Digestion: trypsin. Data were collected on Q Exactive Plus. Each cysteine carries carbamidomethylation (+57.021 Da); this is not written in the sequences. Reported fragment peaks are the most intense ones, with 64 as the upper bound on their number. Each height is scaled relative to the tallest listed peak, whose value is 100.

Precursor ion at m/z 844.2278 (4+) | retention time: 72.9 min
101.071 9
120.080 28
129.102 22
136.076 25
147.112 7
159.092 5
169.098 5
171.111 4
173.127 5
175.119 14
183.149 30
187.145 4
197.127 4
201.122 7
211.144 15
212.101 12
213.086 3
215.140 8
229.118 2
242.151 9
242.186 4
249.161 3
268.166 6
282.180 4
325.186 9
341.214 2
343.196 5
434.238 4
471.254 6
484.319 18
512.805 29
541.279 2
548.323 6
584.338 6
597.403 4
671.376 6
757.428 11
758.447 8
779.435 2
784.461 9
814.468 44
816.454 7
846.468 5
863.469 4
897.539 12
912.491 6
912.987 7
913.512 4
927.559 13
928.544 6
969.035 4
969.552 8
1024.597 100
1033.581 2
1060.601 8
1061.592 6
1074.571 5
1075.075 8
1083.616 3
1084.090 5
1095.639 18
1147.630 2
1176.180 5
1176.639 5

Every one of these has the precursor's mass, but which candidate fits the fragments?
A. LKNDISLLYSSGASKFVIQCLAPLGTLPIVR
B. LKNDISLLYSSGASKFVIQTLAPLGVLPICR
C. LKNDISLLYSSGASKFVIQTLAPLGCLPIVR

Option C: LKNDISLLYSSGASKFVIQTLAPLGCLPIVR. Matching the b and y ions to the spectrum gives 13 for A, 19 for B and 21 for C.

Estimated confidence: very high
Marked peaks:
m/z 175.119: y1
m/z 484.319: y4
m/z 597.403: y5
m/z 757.428: y6
m/z 814.468: y7
m/z 927.559: y8
m/z 1024.597: y9
m/z 512.805: y9^2
m/z 1095.639: y10
m/z 548.323: y10^2
m/z 242.186: b2
m/z 471.254: b4
m/z 584.338: b5
m/z 671.376: b6
m/z 784.461: b7
m/z 897.539: b8
m/z 1060.601: b9
m/z 1147.630: b10
m/z 912.491: b17^2
m/z 969.035: b18^2
m/z 816.454: b23^3
m/z 1033.581: y19-17^2
m/z 1074.571: b20-18^2
m/z 1075.075: b20-17^2
m/z 169.098: int. AP
m/z 171.111: int. LG
m/z 173.127: int. IS-28
m/z 183.149: int. PL-28
m/z 187.145: int. TL-28
m/z 197.127: int. TL-18
m/z 201.122: int. IS
m/z 211.144: int. PL
m/z 215.140: int. TL
m/z 229.118: int. DI
m/z 242.151: int. IQ
m/z 268.166: int. PLG
m/z 282.180: int. LAP
m/z 325.186: int. IQT-18
m/z 343.196: int. IQT
m/z 434.238: int. ASKF
m/z 541.279: int. PLGCL
m/z 101.071: imm Q
m/z 120.080: imm F
m/z 136.076: imm Y
m/z 912.987: b17^2 iso1